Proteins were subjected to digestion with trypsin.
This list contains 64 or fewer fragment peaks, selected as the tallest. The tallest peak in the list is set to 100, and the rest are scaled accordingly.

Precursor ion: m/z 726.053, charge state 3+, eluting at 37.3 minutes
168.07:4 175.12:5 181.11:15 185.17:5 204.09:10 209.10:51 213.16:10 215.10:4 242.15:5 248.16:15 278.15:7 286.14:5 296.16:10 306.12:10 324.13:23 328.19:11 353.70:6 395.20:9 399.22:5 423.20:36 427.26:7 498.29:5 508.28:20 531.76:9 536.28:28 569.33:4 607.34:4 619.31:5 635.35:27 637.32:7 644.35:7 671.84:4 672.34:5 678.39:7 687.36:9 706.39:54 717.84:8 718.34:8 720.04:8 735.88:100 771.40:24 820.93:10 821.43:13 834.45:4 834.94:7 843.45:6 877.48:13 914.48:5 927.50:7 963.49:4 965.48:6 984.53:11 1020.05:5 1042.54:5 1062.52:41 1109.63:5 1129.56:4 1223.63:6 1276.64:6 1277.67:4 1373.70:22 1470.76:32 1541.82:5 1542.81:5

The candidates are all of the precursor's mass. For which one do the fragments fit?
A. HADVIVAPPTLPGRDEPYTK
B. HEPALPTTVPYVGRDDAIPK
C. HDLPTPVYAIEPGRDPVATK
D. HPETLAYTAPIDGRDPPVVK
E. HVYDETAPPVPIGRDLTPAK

A: HADVIVAPPTLPGRDEPYTK. A count of matched b and y ions gives 23 for A, 1 for B, 2 for C, 1 for D and 1 for E.

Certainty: 0.99
Peak identities:
y2	248.16
y4	508.28
y5	637.32
y9	1062.52
y9²⁺	531.76
y11	1276.64
y12	1373.70
y12²⁺	687.36
y13	1470.76
y13²⁺	735.88
y14²⁺	771.40
y15²⁺	820.93
y16²⁺	877.48
y18²⁺	984.53
y19²⁺	1020.05
b2	209.10
b3	324.13
b4	423.20
b5	536.28
b6	635.35
b7	706.39
b7²⁺	353.70
b16²⁺	834.94
y5-H2O	619.31
b3-H2O	306.12
a2	181.11
a4	395.20
a7	678.39
parent-H2O³⁺	720.04
int. VI-CO	185.17
int. VI	213.16
int. DV	215.10
int. PPT-H2O	278.15
int. ADV	286.14
int. PPT	296.16
int. DVI	328.19
int. ADVI	399.22
int. DVIV	427.26
y15²⁺ iso1	821.43